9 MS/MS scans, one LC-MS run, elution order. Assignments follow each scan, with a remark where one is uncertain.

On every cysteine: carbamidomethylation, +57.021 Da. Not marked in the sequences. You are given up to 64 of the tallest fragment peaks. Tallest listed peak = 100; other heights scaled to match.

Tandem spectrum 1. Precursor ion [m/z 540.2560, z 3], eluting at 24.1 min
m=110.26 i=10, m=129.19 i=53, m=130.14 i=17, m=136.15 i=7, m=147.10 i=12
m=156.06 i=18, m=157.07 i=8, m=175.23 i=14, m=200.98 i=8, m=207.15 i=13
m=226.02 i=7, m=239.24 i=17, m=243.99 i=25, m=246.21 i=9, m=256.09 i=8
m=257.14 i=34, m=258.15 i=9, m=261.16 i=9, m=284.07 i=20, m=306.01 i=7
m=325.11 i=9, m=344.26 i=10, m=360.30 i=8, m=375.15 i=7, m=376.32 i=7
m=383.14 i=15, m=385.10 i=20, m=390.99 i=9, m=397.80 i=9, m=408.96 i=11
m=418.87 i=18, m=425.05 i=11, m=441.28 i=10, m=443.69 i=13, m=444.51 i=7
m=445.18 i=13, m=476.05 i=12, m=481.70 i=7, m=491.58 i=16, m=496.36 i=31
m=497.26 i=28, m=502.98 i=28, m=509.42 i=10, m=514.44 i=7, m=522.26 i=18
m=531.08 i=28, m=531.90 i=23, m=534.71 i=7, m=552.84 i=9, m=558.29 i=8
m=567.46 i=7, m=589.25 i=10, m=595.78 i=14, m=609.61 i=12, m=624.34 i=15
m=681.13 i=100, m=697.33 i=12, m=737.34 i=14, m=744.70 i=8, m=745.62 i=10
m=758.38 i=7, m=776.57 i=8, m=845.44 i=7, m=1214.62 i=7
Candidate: unidentified

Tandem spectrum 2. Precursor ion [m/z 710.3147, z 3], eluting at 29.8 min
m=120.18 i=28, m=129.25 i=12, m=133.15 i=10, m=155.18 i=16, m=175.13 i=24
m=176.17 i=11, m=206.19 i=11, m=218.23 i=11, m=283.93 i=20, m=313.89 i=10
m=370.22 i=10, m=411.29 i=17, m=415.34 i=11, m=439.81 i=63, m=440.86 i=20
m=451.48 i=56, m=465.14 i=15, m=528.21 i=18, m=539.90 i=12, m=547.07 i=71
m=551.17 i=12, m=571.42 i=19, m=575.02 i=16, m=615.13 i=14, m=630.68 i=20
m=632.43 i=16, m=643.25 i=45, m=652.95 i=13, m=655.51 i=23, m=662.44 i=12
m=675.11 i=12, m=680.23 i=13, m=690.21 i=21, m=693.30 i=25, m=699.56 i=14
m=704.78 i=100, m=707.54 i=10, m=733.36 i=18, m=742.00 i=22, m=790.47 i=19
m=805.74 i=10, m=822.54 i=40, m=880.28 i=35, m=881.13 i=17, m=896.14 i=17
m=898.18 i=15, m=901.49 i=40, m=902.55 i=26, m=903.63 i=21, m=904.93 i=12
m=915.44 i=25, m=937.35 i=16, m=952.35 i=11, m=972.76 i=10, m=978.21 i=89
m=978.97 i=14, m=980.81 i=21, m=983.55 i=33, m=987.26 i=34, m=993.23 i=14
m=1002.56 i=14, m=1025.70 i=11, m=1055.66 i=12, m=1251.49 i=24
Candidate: FGGGGDRFGGGGGGDRFGGGGGDR (possible)
Annotation:
120.18 imm(F)
175.13 y1
439.81 y9++
547.07 y18+++
742.00 y17++
978.21 b23++
993.23 y10
1251.49 b15

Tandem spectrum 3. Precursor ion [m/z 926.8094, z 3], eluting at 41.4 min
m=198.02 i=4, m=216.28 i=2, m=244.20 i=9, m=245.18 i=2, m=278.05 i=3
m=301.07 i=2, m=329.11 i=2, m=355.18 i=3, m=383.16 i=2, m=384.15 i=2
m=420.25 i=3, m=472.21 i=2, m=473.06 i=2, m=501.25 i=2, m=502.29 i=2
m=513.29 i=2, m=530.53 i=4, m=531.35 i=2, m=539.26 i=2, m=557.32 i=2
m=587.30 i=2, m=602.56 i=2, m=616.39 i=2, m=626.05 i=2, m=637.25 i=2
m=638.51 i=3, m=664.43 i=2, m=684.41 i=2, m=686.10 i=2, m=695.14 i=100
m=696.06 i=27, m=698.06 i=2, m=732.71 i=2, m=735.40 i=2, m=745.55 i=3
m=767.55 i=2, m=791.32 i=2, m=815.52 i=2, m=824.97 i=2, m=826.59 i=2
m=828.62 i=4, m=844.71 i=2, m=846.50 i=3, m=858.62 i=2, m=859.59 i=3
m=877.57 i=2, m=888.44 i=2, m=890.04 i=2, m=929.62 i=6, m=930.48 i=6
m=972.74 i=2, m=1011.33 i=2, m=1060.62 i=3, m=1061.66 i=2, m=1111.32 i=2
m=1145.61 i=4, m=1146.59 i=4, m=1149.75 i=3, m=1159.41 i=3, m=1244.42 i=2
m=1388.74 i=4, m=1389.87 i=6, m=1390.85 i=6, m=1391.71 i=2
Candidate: none found

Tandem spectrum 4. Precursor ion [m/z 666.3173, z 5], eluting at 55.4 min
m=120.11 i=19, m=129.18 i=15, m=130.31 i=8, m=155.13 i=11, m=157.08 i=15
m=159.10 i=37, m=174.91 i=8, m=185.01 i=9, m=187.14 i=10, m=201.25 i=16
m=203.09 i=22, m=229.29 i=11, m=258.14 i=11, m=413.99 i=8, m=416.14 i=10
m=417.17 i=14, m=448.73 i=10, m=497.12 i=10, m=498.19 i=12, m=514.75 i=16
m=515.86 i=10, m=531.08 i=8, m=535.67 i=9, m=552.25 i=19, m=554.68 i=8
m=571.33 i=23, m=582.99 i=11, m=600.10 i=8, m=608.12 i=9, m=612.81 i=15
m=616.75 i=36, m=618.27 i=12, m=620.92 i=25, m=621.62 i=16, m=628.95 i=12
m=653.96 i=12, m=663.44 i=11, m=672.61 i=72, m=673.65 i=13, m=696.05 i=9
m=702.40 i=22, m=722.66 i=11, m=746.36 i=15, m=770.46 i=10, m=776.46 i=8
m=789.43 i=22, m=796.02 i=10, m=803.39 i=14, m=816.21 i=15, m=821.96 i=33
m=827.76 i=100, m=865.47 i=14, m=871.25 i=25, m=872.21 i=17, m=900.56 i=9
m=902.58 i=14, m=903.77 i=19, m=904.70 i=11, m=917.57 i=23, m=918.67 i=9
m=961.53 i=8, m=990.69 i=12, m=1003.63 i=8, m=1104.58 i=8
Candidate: not identified

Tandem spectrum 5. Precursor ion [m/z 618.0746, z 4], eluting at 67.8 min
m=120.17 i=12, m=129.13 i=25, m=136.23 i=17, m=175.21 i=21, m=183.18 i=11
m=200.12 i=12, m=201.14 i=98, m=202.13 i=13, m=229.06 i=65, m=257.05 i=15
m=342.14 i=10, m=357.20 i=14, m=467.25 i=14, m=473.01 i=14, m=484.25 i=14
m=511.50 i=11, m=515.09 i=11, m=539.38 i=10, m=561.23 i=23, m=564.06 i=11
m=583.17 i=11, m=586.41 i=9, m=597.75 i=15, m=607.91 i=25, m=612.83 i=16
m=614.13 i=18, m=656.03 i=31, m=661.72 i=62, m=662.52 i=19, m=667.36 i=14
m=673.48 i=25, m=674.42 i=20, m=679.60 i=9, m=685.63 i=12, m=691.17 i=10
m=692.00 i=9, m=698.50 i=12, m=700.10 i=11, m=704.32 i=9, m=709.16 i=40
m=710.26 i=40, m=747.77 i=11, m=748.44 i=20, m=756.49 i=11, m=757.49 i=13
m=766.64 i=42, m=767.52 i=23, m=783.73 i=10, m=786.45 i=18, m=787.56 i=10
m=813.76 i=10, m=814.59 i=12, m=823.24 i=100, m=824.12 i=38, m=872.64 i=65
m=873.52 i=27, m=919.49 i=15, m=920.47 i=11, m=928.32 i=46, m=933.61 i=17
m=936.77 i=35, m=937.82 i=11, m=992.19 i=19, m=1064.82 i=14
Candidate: DLLGAQQVLDSDHFGLDKVKDR (confident)
Chemical formula: C107H173N31O36
Calculated monoisotopic mass: 2468.2660 Da
Annotation:
120.17 imm(F)
175.21 y1
201.14 a2
229.06 b2
342.14 b3
511.50 y13+++
539.38 y9++
607.91 y10++
709.16 y12++
710.26 y19+++
766.64 y13++
823.24 y14++
872.64 y15++
936.77 y16++
1064.82 y19++

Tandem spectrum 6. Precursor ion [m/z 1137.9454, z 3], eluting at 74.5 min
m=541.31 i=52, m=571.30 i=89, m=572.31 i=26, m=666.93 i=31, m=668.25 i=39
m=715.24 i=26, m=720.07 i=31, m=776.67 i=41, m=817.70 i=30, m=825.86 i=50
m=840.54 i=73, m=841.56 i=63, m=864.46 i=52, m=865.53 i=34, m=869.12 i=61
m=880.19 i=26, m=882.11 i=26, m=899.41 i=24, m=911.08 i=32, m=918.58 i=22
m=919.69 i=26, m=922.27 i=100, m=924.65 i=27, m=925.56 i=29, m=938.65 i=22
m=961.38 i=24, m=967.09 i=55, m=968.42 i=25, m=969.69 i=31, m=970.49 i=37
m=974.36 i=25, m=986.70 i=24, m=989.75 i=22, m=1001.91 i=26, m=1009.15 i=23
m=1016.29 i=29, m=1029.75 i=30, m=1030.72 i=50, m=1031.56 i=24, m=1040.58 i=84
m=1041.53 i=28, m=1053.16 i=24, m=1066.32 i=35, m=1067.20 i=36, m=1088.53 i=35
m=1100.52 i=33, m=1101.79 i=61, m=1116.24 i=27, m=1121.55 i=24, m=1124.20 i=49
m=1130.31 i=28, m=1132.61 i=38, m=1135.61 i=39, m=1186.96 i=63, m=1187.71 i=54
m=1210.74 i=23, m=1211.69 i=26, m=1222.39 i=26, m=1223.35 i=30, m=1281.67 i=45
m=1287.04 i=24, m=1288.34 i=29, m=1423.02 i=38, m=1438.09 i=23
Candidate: DTPARPPEPPKPAPVPDALLAAAVAEPATPPETK (probable)
Chemical formula: C154H247N39O48
Calculated monoisotopic mass: 3410.8086 Da
From protein: CYTH domain-containing protein (Mchl_0832, B7L0M7)
Annotation:
541.31 b5
571.30 y5
572.31 y5 iso1
825.86 y17++
840.54 y8
864.46 b8
865.53 b8 iso1
882.11 b17++
925.56 y28+++
961.38 b9
969.69 y9
974.36 b19++ or b30-H2O+++
1029.75 y21++
1030.72 b20++
1040.58 y10
1066.32 b21++
1101.79 b22++
1121.55 y11-H2O
1186.96 b24++
1210.74 y12
1222.39 b25++
1281.67 y13
1287.04 b26++

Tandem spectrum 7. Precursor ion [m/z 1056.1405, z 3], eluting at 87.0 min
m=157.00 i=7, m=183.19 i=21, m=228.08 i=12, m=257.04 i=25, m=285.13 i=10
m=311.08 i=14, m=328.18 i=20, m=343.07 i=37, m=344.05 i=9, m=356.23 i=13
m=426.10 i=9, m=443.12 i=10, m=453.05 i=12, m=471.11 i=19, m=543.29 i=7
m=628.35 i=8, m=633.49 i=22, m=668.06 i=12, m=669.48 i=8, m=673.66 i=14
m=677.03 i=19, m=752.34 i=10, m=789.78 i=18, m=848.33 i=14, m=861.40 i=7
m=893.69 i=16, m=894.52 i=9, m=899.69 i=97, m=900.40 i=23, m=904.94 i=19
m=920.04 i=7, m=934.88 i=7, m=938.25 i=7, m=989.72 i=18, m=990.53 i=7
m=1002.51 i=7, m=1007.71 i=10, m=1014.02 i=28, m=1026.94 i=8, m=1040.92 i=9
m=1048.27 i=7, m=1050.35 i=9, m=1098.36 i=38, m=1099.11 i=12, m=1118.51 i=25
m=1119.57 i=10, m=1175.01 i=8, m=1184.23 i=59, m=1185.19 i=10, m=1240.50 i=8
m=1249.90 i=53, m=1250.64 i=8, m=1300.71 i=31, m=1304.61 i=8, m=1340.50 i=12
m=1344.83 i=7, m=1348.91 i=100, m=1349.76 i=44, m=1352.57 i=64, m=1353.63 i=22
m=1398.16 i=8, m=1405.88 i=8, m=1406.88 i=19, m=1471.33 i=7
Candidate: GAVGADPTMGDGCGILTQIPHGFFSEECSR (probable)
Chemical formula: C133H204N38O46S3
Calculated monoisotopic mass: 3165.3954 Da
Annotation:
157.00 y1-H2O
228.08 b3
285.13 b4
328.18 a5
356.23 b5
471.11 b6
628.35 y10++
669.48 b8
677.03 y11++
789.78 y21+++
899.69 y24+++
989.72 y17++
1050.35 parent-H2O+++
1098.36 y19++
1118.51 y9
1119.57 y9 iso1
1175.01 y21-H2O++
1184.23 y21++
1240.50 y22-H2O++
1249.90 y22++
1348.91 y24++
1352.57 y11
1353.63 y11 iso1

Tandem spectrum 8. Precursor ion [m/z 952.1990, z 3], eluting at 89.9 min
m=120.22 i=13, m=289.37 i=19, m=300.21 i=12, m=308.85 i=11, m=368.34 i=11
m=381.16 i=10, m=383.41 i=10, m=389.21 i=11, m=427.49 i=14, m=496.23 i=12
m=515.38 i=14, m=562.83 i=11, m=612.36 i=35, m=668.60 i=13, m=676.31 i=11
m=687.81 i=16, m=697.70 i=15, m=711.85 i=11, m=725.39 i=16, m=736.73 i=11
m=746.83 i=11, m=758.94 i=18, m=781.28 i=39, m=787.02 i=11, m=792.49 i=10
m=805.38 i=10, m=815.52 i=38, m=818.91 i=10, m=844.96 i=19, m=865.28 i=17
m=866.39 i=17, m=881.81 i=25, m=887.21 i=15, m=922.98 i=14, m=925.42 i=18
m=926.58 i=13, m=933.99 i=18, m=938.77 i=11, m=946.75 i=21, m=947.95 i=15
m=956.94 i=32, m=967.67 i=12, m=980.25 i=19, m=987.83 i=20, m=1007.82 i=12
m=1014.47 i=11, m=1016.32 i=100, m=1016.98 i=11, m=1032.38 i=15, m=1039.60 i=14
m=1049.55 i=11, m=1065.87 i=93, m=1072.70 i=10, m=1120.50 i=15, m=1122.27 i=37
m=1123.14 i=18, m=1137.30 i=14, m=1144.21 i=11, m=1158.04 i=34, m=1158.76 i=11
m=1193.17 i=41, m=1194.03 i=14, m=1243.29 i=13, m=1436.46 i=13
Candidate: LADAVAALVGAGGLDPDRLHQEAVLIAAK (probable)
Chemical formula: C126H212N36O39
Calculated monoisotopic mass: 2853.5712 Da
Annotation:
289.37 y3
300.21 b3
515.38 y5
612.36 b7
668.60 y7-NH3
687.81 b16-H2O++
725.39 b8
781.28 y14++
818.91 b25+++
881.81 b10
956.94 b20++
987.83 y19++
1016.32 y20++
1065.87 y21++
1122.27 y22++
1158.04 y23++
1193.17 y24++

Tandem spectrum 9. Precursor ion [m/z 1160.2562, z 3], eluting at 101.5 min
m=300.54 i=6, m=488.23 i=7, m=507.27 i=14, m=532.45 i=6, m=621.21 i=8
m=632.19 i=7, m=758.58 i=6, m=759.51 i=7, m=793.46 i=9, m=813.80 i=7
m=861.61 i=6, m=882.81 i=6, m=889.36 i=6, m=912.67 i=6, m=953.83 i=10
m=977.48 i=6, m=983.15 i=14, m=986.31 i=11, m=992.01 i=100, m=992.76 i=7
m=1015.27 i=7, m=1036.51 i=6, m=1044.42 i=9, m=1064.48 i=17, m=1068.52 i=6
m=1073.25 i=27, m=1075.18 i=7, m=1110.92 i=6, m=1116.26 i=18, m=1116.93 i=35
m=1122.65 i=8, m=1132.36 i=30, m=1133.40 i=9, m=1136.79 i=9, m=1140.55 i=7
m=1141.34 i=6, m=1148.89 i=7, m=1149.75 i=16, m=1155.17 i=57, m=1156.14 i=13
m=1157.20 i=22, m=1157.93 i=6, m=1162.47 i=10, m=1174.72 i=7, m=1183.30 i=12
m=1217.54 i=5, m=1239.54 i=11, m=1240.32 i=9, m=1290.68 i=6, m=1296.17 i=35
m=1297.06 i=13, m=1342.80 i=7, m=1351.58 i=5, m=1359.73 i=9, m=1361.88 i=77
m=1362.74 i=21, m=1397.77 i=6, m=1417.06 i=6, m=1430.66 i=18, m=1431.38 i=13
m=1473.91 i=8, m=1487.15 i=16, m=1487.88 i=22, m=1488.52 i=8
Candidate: RIEELIGAPVALLSTSPERDDTILMHNPFED (probable)
Chemical formula: C152H244N40O51S
Calculated monoisotopic mass: 3477.7450 Da
From protein: Adenylosuccinate synthetase (purA, B7L289)
Annotation:
507.27 y4
621.21 y5
793.46 b7-H2O
889.36 y7
953.83 b26+++
992.01 b27+++
1073.25 b29+++
1116.26 b30+++
1132.36 b21++
1149.75 b11
1239.54 b23++
1296.17 b24++
1487.15 b27++

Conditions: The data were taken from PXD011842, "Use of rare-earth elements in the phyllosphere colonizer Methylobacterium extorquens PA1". The biological source of the sample is Methylorubrum extorquens PA1. Conditions of this sample: strain: PA1; material: bacterial cells. The protease here was trypsin. Recorded with HCD fragmentation (instrument: Orbitrap Fusion). The fragment scans are low resolution (about ±0.5 m/z).